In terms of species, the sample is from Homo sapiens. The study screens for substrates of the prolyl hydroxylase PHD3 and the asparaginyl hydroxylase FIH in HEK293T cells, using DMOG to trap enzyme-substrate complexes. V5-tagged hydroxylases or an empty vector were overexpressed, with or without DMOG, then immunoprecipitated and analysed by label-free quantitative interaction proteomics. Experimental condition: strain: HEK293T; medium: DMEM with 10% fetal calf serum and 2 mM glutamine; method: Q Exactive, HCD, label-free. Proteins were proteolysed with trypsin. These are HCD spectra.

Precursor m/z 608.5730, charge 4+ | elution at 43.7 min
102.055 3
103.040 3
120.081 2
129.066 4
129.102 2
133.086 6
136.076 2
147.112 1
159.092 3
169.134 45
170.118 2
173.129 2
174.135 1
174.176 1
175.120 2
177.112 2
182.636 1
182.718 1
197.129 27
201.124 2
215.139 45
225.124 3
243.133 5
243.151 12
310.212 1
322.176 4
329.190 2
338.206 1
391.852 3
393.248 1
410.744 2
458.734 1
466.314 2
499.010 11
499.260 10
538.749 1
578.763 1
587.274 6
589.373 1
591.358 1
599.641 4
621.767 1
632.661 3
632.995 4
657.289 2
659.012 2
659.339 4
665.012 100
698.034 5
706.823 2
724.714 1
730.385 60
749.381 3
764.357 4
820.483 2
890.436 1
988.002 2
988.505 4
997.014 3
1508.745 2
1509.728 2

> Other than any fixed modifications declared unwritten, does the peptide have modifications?
Yes, this peptide carries carbamidomethylation on C13.

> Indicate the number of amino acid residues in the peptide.
The peptide has 22 residues.

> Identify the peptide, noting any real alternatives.
EIPVPVLRPAWPC(+57.02)SSAADRGPR
Confidence in the match: high

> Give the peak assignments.
175.12: y1; 329.19: y3; 243.15: y4 2+; 458.73: y9 2+; 538.75: y10 2+; 587.27: y11 2+; 391.85: y11 3+; 764.36: y14 2+; 599.64: y16 3+; 632.66: y17 3+; 997.01: y18 2+; 665.01: y18 3+; 698.03: y19 3+; 730.39: y20 3+; 243.13: b2; 578.76: y11-NH3 2+; 706.82: y13-H2O 2+; 890.44: y16-NH3 2+; 988.00: y18-H2O 2+; 988.51: y18-NH3 2+; 225.12: b2-H2O; 322.18: b3-H2O; 102.06: a1; 215.14: a2; 169.13: internal-PV-CO; 197.13: internal-PV; 310.21: internal-IPV; 393.25: internal-PVPV; 466.31: internal-PVLR; 159.09: imm W; 633.00: y17 3+ M+1

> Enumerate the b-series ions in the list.
b2.

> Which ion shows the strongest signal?
The annotation at m/z 665.012 is y18 3+, which stands for the last 18 residues (PVLRPAWPCSSAADRGPR), charge 3+.

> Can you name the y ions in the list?
y1, y3, y4, y9, y10, y11, y14, y16, y17, y18, y19 and y20.